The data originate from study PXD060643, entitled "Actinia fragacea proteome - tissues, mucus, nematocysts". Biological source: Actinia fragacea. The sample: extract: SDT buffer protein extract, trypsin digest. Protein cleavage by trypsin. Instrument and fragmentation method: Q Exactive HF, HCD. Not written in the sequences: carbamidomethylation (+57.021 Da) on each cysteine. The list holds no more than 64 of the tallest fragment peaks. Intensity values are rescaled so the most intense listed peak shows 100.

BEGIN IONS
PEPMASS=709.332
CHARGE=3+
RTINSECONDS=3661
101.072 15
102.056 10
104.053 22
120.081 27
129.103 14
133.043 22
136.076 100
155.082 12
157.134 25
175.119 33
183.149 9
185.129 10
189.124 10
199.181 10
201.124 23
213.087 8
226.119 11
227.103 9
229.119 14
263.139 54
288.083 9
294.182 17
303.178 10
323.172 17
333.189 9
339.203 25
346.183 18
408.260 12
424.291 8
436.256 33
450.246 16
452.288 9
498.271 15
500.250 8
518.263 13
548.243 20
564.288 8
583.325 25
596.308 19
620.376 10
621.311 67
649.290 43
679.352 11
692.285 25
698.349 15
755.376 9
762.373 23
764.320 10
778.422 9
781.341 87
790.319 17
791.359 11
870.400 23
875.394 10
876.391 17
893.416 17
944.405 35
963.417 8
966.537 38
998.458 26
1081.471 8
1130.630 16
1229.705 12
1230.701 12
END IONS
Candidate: ALPPQIFN[Deamidated]GDQYCGNFQR
Match confidence: probable
Could also be: ALPPQIFNGDQ[Deamidated]YCGNFQR - unlikely
Localization is not certain.
Monoisotopic mass: 2124.9687 Da
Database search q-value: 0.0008
From protein: SH3 domain-binding glutamic acid-rich-like protein (LOC116303176, A0A6P8INB4)
Precursor neutral mass: 2124.974 Da
Assignments for the leading candidate: imm Q (101.072), imm F (120.081), imm C(cam) (133.043), imm Y (136.076), a2 (157.134), y1 (175.119), b2 (185.129), int(N[Deamidated]GD) (288.083), y2 (303.178), int(PPQ) (323.172), int(PQI) (339.203), int(LPPQ) (436.256), y3 (450.246), y4 (564.288), int(PPQIF) (583.325), b6 (620.376), y5 (621.311), int(PPQIFN[Deamidated]) (698.349), y6-NH3 (764.320), y6 (781.341), y7 (944.405)